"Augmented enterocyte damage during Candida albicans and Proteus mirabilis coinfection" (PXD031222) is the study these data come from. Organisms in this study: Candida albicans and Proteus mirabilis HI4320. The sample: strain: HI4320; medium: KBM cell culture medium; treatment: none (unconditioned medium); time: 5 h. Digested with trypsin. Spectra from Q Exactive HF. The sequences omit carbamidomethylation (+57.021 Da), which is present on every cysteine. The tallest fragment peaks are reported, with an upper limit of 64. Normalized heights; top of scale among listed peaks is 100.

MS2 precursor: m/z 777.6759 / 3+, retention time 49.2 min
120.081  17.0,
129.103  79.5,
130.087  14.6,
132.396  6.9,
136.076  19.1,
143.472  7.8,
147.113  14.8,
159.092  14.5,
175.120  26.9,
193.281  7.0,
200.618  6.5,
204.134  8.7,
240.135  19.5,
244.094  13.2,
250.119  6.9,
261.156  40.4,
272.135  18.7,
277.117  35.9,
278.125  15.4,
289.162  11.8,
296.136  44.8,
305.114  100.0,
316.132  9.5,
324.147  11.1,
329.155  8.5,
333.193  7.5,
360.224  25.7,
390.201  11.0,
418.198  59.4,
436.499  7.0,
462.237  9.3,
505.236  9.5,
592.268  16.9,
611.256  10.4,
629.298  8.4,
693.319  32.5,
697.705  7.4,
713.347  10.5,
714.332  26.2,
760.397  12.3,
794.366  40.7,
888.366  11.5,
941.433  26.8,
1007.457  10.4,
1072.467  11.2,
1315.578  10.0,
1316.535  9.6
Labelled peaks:
y1+: 175.120
y2+: 289.162
y4+: 505.236
y5+: 592.268
y6+: 693.319
y7+: 794.366
y8+: 941.433
y9+: 1072.467
y11+: 1315.578
b3+: 296.136
b5+: 611.256
b7+: 888.366
y2-NH3+: 272.135
b3-H2O+: 278.125
int EN: 244.094
int WE: 316.132
int HW: 324.147
immonium F: 120.081
immonium Y: 136.076
immonium W: 159.092
Top candidate: TGHWENYKENMFTTSSENR
Probability: 0.99
Alternatives: none in contention
Precursor neutral mass: 2330.006 Da; Order not fixed by the main ion series: T1-H3, W4-E5, N6-Y7, E9-N10, S16-E17